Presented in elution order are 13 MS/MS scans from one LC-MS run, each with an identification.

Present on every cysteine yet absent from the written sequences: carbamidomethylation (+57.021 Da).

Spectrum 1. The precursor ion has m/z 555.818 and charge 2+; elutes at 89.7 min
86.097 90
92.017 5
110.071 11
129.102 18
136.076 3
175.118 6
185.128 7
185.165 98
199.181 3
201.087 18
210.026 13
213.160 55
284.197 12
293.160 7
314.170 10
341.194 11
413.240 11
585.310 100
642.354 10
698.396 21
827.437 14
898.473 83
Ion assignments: 585.310 = y6 | 293.160 = y6^2 | 698.396 = y7 | 827.437 = y8 | 898.473 = y9 | 213.160 = b2 | 284.197 = b3 | 413.240 = b4 | 185.165 = a2 | 201.087 = int AE | 314.170 = int AEL | 86.097 = immonium L/I
What it could be: {"LVAELPQGARG": "probable"}
Formula: C48H83N15O15
Monoisotopic mass: 1109.6193 Da
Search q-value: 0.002
Source protein: Uricase/urate oxidase (puuD, Q88IA0)

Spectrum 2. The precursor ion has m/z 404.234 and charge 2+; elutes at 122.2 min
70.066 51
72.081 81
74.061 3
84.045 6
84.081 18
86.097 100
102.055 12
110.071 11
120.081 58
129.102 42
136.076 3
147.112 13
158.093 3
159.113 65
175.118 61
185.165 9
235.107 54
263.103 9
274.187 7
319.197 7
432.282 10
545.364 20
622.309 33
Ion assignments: 147.112 = y1 | 319.197 = y3 | 432.282 = y4 | 545.364 = y5 | 263.103 = b2 | 129.102 = y1-H2O | 235.107 = a2 | 74.061 = immonium T | 84.081 = immonium K-NH3 | 86.097 = immonium L/I | 120.081 = immonium F
What it could be: {"DFLLTAK": "confident"}
Formula: C38H62N8O11
Monoisotopic mass: 806.4538 Da
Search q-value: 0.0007

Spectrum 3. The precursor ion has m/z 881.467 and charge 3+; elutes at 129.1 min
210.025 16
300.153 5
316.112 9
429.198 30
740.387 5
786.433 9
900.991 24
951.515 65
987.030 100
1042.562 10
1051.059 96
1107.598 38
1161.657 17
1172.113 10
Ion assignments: 786.433 = y14^2 | 900.991 = y16^2 | 951.515 = y17^2 | 987.030 = y18^2 | 1051.059 = y19^2 | 1107.598 = y20^2 | 1172.113 = y21^2 | 300.153 = b3 | 429.198 = b4 | 1042.562 = y19-NH3^2 | 316.112 = int GEE
What it could be: {"LGEELQATTQAGERPILTCSALKR": "probable"}
Formula: C111H192N34O38S
Monoisotopic mass: 2641.3857 Da
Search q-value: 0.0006
Source protein: Gluconokinase (gnuK, Q88HE4)

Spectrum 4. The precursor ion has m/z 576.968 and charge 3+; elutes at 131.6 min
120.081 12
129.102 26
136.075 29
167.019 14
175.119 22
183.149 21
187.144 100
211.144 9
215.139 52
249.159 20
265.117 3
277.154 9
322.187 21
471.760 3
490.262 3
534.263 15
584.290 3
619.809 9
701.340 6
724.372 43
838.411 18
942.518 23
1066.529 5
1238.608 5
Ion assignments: 175.119 = y1 | 490.262 = y4 | 724.372 = y6 | 838.411 = y7 | 1066.529 = y9 | 584.290 = y10^2 | 1238.608 = y11 | 619.809 = y11^2 | 701.340 = y12^2 | 215.139 = b2 | 187.144 = a2 | 249.159 = int IY-CO | 277.154 = int IY | 136.075 = immonium Y
What it could be: {"TIIYATDINPHSLDR": "confident"}
Formula: C76H121N21O25
Monoisotopic mass: 1727.8842 Da
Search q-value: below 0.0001
Source protein: Putative methyltransferase Cher3 (cheR3, Q88GG4)

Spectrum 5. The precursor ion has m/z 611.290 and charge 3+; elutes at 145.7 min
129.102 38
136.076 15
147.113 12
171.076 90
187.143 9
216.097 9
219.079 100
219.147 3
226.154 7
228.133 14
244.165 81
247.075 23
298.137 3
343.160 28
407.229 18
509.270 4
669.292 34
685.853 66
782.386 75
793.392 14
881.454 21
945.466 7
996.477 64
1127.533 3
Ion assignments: 147.113 = y1 | 244.165 = y2 | 407.229 = y3 | 945.466 = y7 | 685.853 = y11^2 | 793.392 = y13^2 | 247.075 = b2 | 129.102 = y1-H2O | 226.154 = y2-H2O | 219.079 = a2 | 216.097 = int TN | 298.137 = int PAE | 136.076 = immonium Y
What it could be: {"DMTNPAEKFEYVYPK": "probable"}
Formula: C84H122N18O26S
Monoisotopic mass: 1830.8498 Da
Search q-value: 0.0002
Source protein: Acetolactate synthase (ilvI, Q88DY8)

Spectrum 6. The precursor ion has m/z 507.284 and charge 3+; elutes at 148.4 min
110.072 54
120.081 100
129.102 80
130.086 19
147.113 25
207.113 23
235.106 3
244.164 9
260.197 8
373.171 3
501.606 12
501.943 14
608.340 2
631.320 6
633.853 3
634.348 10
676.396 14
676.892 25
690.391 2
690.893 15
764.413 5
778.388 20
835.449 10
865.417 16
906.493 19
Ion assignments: 147.113 = y1 | 260.197 = y2 | 764.413 = y6 | 835.449 = y7 | 906.493 = y8 | 373.171 = b3 | 129.102 = y1-H2O | 130.086 = y1-NH3 | 501.606 = precursor-NH3^3 | 120.081 = immonium F | 501.943 = precursor-NH3^3+i
What it could be: {"KEDLKAAEDLFLK": "confident"}
Formula: C69H114N16O22
Monoisotopic mass: 1518.8294 Da
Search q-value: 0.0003
Source protein: Spermidine/putrescine ABC transporter-periplasmic subunit (spuD, Q88CJ9)

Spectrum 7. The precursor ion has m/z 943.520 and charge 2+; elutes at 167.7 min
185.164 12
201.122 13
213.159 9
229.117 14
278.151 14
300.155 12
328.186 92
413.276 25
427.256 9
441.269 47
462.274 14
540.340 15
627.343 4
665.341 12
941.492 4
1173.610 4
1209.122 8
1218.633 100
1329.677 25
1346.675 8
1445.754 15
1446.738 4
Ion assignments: 278.151 = y2 | 462.274 = y4 | 1218.633 = y11 | 1346.675 = y12 | 1445.754 = y13 | 213.159 = b2 | 328.186 = b3 | 441.269 = b4 | 540.340 = b5 | 1329.677 = y12-NH3 | 665.341 = y12-NH3^2 | 185.164 = a2 | 413.276 = a4 | 201.122 = int TV | 229.117 = int LD | 300.155 = int DAL
What it could be: {"VLDIVQPTDKTVDALMK": "probable"}
Formula: C83H144N20O27S
Monoisotopic mass: 1885.0231 Da
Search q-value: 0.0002
Source protein: Small ribosomal subunit protein uS10 (rpsJ, Q88QN6)

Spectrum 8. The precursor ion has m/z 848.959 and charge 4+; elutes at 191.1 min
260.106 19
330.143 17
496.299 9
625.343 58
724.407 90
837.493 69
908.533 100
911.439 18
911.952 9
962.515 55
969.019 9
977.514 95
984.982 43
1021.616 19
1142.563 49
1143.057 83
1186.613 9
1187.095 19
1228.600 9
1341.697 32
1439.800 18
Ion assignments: 496.299 = y4 | 625.343 = y5 | 724.407 = y6 | 837.493 = y7 | 908.533 = y8 | 1021.616 = y9 | 1439.800 = y13 | 962.515 = y18^2 | 1228.600 = b13 | 1341.697 = b14 | 977.514 = b20^2 | 1186.613 = b24^2 | 1142.563 = b23-NH3^2 | 1143.057 = b23-NH3^2+i
What it could be: {"KAGPALAAGCTMVLKPASQTPYSALALVELAHR": "probable"}
Formula: C150H250N42O43S2
Monoisotopic mass: 3391.8108 Da
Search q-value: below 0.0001
Source protein: Glutarate-semialdehyde dehydrogenase (davD, Q88RC0)

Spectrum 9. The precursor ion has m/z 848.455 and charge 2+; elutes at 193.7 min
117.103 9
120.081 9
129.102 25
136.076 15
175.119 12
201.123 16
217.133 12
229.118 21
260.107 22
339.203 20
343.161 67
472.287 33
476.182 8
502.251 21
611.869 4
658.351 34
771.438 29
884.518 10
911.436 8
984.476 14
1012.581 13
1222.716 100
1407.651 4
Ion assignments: 175.119 = y1 | 472.287 = y4 | 658.351 = y6 | 771.438 = y7 | 884.518 = y8 | 1012.581 = y9 | 1222.716 = y11 | 229.118 = b2 | 343.161 = b3 | 201.123 = a2 | 339.203 = int PIQ
What it could be: {"DLNMPIQIIGEPTVR": "confident"}
Formula: C74H126N20O23S
Monoisotopic mass: 1694.9025 Da
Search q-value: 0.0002
Source protein: Pantothenate synthetase (panC, Q88DW8)

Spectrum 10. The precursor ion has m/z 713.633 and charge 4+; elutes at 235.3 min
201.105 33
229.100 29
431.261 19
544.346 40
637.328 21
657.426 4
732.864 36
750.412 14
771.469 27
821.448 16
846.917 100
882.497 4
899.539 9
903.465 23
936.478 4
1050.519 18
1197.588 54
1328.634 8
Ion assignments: 431.261 = y5 | 544.346 = y6 | 657.426 = y7 | 771.469 = y8 | 899.539 = y9 | 732.864 = b13^2 | 846.917 = b15^2 | 903.465 = b16^2 | 882.497 = y9-NH3 | 750.412 = y14-NH3^2
What it could be: {"VSAVLQHVHSNYEIDLFQNLLAAAAK": "probable"}
Formula: C129H203N35O38
Monoisotopic mass: 2850.5028 Da
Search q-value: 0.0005
Source protein: Alanine--tRNA ligase (alaS, Q88EI8)

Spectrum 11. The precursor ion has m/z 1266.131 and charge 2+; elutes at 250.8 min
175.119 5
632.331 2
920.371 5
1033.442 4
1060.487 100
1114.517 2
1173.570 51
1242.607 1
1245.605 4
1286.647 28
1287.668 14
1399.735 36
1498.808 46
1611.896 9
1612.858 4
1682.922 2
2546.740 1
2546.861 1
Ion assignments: 175.119 = y1 | 632.331 = y6 | 1060.487 = y10 | 1173.570 = y11 | 1286.647 = y12 | 1399.735 = y13 | 1498.808 = y14 | 1611.896 = y15 | 1682.922 = y16 | 920.371 = b9 | 1033.442 = b10 | 1245.605 = b12 | 1114.517 = b11-H2O
What it could be: {"GELTSDDMAIVLLLPTDDAALSDR": "probable"}
Formula: C107H179N27O41S
Monoisotopic mass: 2530.2472 Da
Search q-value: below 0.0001
Source protein: UPF0149 protein PP_5201 (PP_5201, Q88CI0)

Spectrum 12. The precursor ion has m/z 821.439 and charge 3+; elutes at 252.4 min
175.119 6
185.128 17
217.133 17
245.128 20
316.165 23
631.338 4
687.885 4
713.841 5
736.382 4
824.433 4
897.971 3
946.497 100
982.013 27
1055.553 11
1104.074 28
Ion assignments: 175.119 = y1 | 631.338 = y10^2 | 687.885 = y11^2 | 824.433 = y14^2 | 897.971 = y15^2 | 946.497 = y16^2 | 982.013 = y17^2 | 1055.553 = y18^2 | 1104.074 = y19^2 | 736.382 = y19^3 | 185.128 = b2 | 217.133 = int PF-CO | 245.128 = int PF | 316.165 = int APF
What it could be: {"LAAPFAPFTGDLAEFDRLEIIR": "probable"}
Formula: C115H176N28O32
Monoisotopic mass: 2461.3005 Da
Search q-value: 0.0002
Source protein: TonB C-terminal domain-containing protein (PP_4994, Q88D34)

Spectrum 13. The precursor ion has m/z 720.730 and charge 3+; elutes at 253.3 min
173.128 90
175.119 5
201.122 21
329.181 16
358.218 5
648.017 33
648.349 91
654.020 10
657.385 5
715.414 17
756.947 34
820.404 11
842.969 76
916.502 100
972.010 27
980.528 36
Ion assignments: 175.119 = y1 | 715.414 = y6 | 358.218 = y6^2 | 756.947 = y13^2 | 842.969 = y15^2 | 916.502 = y16^2 | 980.528 = y17^2 | 654.020 = y17^3 | 201.122 = b2 | 329.181 = b3 | 972.010 = y17-NH3^2 | 173.128 = a2
What it could be: {"SLQFGDSLKQLLDALAERR": "probable"}
Formula: C94H158N28O30
Monoisotopic mass: 2159.1699 Da
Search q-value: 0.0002
Source protein: Dihydroorotate dehydrogenase (quinone) (pyrD, Q88L40)

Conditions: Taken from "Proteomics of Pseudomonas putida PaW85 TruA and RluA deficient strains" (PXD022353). The sample is from Pseudomonas putida KT2440. The sample: strain: PaW85 (KT2440 isogenic); material: whole cells; genotype: truA deletion; medium: M9 glucose + casamino acids; time: mid-log phase. Protein digestion was performed with trypsin. Instrument of acquisition: LTQ Orbitrap XL.